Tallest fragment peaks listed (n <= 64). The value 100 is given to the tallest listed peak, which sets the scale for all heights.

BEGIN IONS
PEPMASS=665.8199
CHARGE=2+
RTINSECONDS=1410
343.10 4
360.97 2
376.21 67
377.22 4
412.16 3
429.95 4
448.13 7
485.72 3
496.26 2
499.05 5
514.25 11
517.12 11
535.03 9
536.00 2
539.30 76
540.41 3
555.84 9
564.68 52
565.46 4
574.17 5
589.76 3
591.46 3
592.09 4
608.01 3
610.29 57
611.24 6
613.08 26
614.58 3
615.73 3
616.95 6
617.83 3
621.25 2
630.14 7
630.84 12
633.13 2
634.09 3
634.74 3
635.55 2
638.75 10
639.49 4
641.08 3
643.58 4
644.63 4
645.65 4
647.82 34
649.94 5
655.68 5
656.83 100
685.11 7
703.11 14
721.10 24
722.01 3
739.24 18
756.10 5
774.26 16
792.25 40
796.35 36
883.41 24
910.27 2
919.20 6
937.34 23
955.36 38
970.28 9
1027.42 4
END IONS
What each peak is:
376.21  y1 +K(tmt)
539.30  y2 +Y
610.29  y3 +A
739.24  y4 +E
796.35  y5 +G
883.41  y6 +S
970.28  y7 +S
485.72  y7 2+
1027.42  y8 +G
514.25  y8 2+
564.68  y9 2+ +T
360.97  b4
448.13  b5 +S
535.03  b6 +S
592.09  b7 +G
721.10  b8 +E
792.25  b9 +A
955.36  b10 +Y
555.84  y9-H2O 2+
343.10  b4-H2O
517.12  b6-H2O
574.17  b7-H2O
703.11  b8-H2O
774.26  b9-H2O
937.34  b10-H2O
656.83  p-H2O 2+
377.22  y1 isotope
536.00  b6 isotope
540.41  y2 isotope
611.24  y3 isotope
722.01  b8 isotope
Sequences that fit:
- SDTGSSGEAYK(tmt), firm, 99%
Formula: C52[13C]4H88N13[15N]O23
Precursor error: +0.1 ppm
Backbone bonds with an ion: 9 of 10
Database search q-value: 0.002
From protein: Presenilin-associated rhomboid-like protein, mitochondrial (Parl, Q5XJY4)
Protein positions: 63-73
Measured neutral mass: 1329.625 Da

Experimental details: This one is from Mus musculus. Proteins were subjected to digestion with trypsin. Fragmentation: CID. The fragment scans are low resolution (about ±0.5 m/z).